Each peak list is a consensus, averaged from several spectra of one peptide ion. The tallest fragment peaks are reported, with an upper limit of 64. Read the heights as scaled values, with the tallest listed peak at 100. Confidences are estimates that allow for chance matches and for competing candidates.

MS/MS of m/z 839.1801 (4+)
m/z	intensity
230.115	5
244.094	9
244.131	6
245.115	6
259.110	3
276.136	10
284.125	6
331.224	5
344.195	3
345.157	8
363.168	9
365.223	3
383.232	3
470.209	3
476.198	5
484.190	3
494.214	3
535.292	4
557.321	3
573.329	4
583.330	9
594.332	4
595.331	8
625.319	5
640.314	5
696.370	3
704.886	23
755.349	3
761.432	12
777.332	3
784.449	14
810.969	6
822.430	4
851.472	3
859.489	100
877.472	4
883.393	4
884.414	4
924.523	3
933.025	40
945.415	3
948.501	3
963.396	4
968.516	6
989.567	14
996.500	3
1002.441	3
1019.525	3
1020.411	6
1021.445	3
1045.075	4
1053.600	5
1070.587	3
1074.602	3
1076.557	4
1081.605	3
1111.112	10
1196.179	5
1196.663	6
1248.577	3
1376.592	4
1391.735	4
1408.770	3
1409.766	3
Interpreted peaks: 331.224 y2 +RR, 557.321 y4 +PE, 784.449 y6 +QV, 535.292 y9^2+ +GLD, 1408.770 y12 +PLE, 704.886 y12^2+, 761.432 y13^2+ +L, 810.969 y14^2+ +V, 859.489 y15^2+ +P, 573.329 y15^3+, 933.025 y16^2+ +F, 989.567 y17^2+ +L, 1053.600 y18^2+ +Q, 1111.112 y19^2+ +D, 1196.179 y21^2+ +GI, 276.136 b2 +FQ, 363.168 b3 +S, 494.214 b4 +M, 777.332 b7 +PDA, 963.396 b8 +W, 1376.592 b12, 1391.735 y12-NH3, 696.370 y12-NH3^2+, 924.523 y16-NH3^2+, 1045.075 y18-NH3^2+, 259.110 b2-NH3, 345.157 b3-H2O, 476.198 b4-H2O, 945.415 b8-H2O, 1002.441 b9-H2O, 244.094 int DQ, 284.125 int PDA, 344.195 int FPV, 470.209 int PDAW, 625.319 int PLEGLD, 640.314 int PDAWGI, 1196.663 y21^2+ M+1, 1409.766 y12 M+1
Leading candidate: FQSMPDAWGIDQLFPVLPLEGLDQVPERR, almost certain
Modifications: none
Theoretical neutral mass: 3352.6914 Da
Share of listed intensity explained: 76%
Bond coverage: 17 of 28
Protein match: Biosynthetic arginine decarboxylase (speA, P21170)
Location: 492-520
Species: Escherichia coli

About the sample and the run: Material from Escherichia coli was analysed. Fragmentation was carried out by HCD.